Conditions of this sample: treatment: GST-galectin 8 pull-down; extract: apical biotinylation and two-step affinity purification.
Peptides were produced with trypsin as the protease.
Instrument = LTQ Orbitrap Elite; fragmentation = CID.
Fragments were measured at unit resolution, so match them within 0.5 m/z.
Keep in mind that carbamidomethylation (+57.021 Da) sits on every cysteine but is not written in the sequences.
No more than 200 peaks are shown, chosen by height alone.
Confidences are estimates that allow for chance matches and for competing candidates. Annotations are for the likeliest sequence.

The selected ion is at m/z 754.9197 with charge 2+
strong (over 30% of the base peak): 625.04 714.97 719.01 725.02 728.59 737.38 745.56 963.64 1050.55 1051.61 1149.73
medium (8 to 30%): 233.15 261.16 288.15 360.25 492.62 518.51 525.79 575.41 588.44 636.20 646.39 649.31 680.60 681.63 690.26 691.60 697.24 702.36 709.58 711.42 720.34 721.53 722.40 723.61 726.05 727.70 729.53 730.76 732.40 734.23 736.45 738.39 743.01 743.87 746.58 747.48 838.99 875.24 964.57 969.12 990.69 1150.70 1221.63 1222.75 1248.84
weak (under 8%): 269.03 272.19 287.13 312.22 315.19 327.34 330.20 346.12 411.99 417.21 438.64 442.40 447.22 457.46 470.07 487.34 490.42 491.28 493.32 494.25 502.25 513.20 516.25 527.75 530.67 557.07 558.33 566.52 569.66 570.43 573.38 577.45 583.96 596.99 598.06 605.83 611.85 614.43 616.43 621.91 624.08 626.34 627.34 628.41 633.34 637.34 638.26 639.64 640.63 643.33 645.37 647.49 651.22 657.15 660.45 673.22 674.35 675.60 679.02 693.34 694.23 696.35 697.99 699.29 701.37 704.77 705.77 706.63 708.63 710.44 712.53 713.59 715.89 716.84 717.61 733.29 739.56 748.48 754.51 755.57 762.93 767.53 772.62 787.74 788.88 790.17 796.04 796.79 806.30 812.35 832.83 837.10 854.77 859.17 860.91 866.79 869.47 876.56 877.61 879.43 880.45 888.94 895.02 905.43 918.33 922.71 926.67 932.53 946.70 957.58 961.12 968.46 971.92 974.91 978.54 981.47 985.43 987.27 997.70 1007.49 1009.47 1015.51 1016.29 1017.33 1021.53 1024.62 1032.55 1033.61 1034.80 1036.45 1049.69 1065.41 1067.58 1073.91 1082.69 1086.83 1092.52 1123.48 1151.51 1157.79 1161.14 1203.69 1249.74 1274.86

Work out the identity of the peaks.
y2+ +LR 288.15, y3+ +E 417.21, y5+ +KT 646.39, y6+ +T 747.48, y7+ +E 876.56, y8+ +S 963.64, y9+ +S 1050.55, y9++ 525.79, y10+ +V 1149.73, y10++ 575.41, y11++ +V 625.04, y12++ +L 681.63, b2+ +FL 261.16, b3+ +V 360.25, b6+ +VSS 633.34, b10+ 1092.52, b11+ +E 1221.63, y5-H2O+ 628.41, y9-H2O+ 1032.55, a2+ 233.15, p-H2O++ 745.56, y5+ M+1 647.49, y6+ M+1 748.48, y7+ M+1 877.61, y8+ M+1 964.57, y9+ M+1 1051.61, y10+ M+1 1150.70, b11+ M+1 1222.75

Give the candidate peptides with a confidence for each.
FLVVSSETKTELR - very strong

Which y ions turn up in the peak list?
y2, y3, y5, y6, y7, y8, y9, y10, y11 and y12.

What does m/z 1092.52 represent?
The signal at m/z 1092.52 is annotated b10+: the first 10 residues (FLVVSSETKT), charge 1+.

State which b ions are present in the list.
b2, b3, b6, b10 and b11.

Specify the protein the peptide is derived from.
Basigin (BSG, A0A8P0PQH6), residues 158 to 170; number of other genes with the same peptide: 2.